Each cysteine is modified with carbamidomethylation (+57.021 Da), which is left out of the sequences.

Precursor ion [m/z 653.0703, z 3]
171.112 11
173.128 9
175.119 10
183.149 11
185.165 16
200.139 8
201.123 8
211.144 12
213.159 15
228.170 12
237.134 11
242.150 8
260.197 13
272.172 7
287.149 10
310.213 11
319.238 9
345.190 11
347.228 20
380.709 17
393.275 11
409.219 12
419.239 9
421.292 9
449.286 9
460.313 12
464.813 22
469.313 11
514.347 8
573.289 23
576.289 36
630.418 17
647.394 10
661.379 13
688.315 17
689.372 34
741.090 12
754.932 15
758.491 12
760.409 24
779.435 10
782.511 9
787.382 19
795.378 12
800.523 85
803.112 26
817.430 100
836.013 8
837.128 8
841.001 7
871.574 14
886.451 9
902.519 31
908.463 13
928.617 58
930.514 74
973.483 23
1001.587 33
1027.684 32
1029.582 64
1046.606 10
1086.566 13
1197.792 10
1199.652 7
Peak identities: 171.112 [internal-GI]; 173.128 [internal-LS-CO]; 201.123 [internal-LS]; 228.170 [internal-VK]; 242.150 [internal-GIA]; 260.197 [y2]; 345.190 [b7 2+]; 347.228 [y3]; 380.709 [b8 2+]; 409.219 [b9 2+]; 460.313 [y4]; 464.813 [y9 2+]; 514.347 [y10 2+]; 576.289 [b6]; 630.418 [y6]; 647.394 [prec-NH3 3+]; 661.379 [a7]; 689.372 [b7]; 760.409 [b8]; 782.511 [y8-H2O]; 800.523 [y8]; 817.430 [b9]; 902.519 [a10]; 928.617 [y9]; 930.514 [b10]; 1001.587 [a11]; 1027.684 [y10]; 1029.582 [b11]; 1197.792 [y12]
Likeliest peptide: RGAAYGIAGIVKGLGILSLK - 99%
Modified residues: none | Chemical formula: C90H157N25O23 | Monoisotopic mass: 1956.1884 Da | Cleavages seen: 11 of 19 | Taxon: Drosophila melanogaster | Precursor neutral mass: 1956.189 Da
Another precursor seems to contribute: VIVHPLVLLSVVDHFNR, charge 3, m/z 653.05; its peaks: 175.119 [y1]; 213.159 [b2]; 449.286 [b4]; 573.289 [y4]; 688.315 [y5]; 758.491 [b7]; 787.382 [y6]; 871.574 [b8]; 886.451 [y7]; 973.483 [y8]; 1086.566 [y9]; 1199.652 [y10]

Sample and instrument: Source organism: Drosophila melanogaster. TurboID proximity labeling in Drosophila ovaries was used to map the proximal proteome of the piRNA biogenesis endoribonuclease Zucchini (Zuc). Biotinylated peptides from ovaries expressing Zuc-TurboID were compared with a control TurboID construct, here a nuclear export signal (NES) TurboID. Sample conditions: material: ovary; genotype: transgenic Zucchini-TurboID; treatment: bait: Zucchini-TurboID; extract: streptavidin-enriched biotinylated peptides. The proteins underwent trypsin digestion. Instrument: Orbitrap Eclipse (fragmentation by HCD).